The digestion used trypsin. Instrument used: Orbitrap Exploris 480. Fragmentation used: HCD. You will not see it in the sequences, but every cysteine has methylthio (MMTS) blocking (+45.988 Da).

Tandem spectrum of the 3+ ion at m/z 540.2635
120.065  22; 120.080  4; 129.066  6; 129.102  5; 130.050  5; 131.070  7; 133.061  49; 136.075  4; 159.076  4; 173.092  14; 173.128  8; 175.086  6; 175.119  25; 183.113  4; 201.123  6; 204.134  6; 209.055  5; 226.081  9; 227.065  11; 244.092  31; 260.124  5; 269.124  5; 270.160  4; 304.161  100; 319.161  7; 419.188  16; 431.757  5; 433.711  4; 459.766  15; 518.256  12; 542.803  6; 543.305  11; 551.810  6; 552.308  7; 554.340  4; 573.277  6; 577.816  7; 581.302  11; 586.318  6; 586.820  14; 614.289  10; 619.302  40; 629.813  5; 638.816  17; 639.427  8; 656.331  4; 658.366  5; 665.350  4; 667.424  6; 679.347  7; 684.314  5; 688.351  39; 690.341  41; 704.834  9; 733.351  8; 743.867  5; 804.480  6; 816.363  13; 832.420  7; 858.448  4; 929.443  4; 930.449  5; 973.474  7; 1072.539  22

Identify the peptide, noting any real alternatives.
DQVDRW[+15.9949]LATVDER
Posterior probability: 90%
Not ruled out: -

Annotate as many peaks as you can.
175.119,y1
304.161,y2
419.188,y3
518.256,y4
619.302,y5
690.341,y6
581.302,y9^2
638.816,y10^2
688.351,y11^2
244.092,b2
614.289,b5
816.363,b6
929.443,b7
629.813,y10-H2O^2
679.347,y11-H2O^2
743.867,y12-NH3^2
226.081,b2-H2O
227.065,b2-NH3
173.092,AT internal
173.128,TV-CO internal
183.113,TV-H2O internal
201.123,TV internal
543.305,RW[+15.9949]LA internal
573.277,VDRW[+15.9949] internal
930.449,b7 M+1